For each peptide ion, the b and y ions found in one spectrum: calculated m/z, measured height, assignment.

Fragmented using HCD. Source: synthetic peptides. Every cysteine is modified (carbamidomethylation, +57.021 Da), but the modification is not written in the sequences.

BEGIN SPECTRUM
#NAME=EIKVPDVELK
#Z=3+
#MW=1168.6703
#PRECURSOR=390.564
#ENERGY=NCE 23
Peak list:
• 147.113 | 237 y1
• 186.118 | 53 b3^2
• 244.658 | 210 y4^2
• 260.197 | 631 y2
• 341.692 | 158 b6^2
• 350.697 | 999 y6^2
• 371.229 | 710 b3
• 389.239 | 736 y3
• 464.279 | 263 y8^2
• 470.297 | 79 b4
• 488.308 | 920 y4
• 603.335 | 815 y5
• 682.377 | 131 b6
• 700.388 | 552 y6
• 799.456 | 53 y7
END SPECTRUM

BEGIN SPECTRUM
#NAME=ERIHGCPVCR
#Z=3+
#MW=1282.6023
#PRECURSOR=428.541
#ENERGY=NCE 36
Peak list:
• 175.119 | 440 y1
• 266.139 | 150 y4^2
• 268.651 | 300 b4^2
• 286.151 | 230 b2
• 297.161 | 180 b5^2
• 335.150 | 230 y2
• 377.177 | 50 b6^2
• 399.235 | 130 b3
• 434.218 | 250 y3
• 531.271 | 999 y4
• 536.294 | 130 b4
• 593.315 | 190 b5
• 691.301 | 100 y5
• 748.323 | 160 y6
• 753.346 | 50 b6
END SPECTRUM

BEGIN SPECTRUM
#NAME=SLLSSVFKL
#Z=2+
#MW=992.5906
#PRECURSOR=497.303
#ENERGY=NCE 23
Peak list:
• 132.102 | 40 y1
• 201.123 | 619 b2
• 260.197 | 80 y2
• 314.207 | 150 b3
• 397.245 | 130 y7^2
• 401.239 | 40 b4
• 407.265 | 70 y3
• 431.755 | 40 b8^2
• 453.787 | 20 y8^2
• 506.334 | 50 y4
• 587.340 | 30 b6
• 593.366 | 150 y5
• 680.398 | 599 y6
• 734.408 | 30 b7
• 793.482 | 999 y7
• 862.503 | 30 b8
END SPECTRUM